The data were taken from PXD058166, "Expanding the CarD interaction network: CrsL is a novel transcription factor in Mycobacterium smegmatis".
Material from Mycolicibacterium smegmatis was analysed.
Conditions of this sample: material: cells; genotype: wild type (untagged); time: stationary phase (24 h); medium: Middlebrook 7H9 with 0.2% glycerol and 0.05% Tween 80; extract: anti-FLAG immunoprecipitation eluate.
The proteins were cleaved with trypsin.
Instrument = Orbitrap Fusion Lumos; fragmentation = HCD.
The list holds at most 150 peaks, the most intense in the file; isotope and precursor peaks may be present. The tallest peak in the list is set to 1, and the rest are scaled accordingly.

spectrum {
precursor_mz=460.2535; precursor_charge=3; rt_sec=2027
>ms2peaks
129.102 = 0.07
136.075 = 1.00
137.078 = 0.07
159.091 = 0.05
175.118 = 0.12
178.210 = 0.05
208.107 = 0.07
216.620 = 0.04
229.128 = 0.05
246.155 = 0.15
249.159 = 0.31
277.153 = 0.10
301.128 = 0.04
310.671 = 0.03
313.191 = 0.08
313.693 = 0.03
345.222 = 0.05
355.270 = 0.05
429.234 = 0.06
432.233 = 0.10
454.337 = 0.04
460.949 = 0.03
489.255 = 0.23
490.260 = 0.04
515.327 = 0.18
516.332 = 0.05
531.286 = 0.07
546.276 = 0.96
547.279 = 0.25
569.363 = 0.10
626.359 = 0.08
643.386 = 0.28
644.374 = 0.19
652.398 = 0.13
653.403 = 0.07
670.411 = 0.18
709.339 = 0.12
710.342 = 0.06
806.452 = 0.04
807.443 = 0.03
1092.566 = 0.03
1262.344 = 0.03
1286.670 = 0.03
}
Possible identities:
1) KIIVDTYGGWAR (0.99)
Formula: C64H99N17O17; Calculated mass: 1377.7405 Da; Error: -1.3 ppm; Explained intensity: 69%; Species: Mycolicibacterium smegmatis; Precursor neutral mass: 1377.739 Da
Annotated peaks: imm Y = 136.075, imm Y iso1 = 137.078, imm W = 159.091, y1 = 175.118, y3-NH3²⁺ = 208.107, y3²⁺ = 216.620, y2-NH3 = 229.128, y2 = 246.155, int. GGW = 301.128, b3 = 355.270, int. IVDT = 429.234, y3 = 432.233, b4 = 454.337, y4 = 489.255, y4 iso1 = 490.260, y5 = 546.276, y5 iso1 = 547.279, b5 = 569.363, b6-H2O = 652.398, b6-H2O iso1 = 653.403, b6 = 670.411, y6 = 709.339, y6 iso1 = 710.342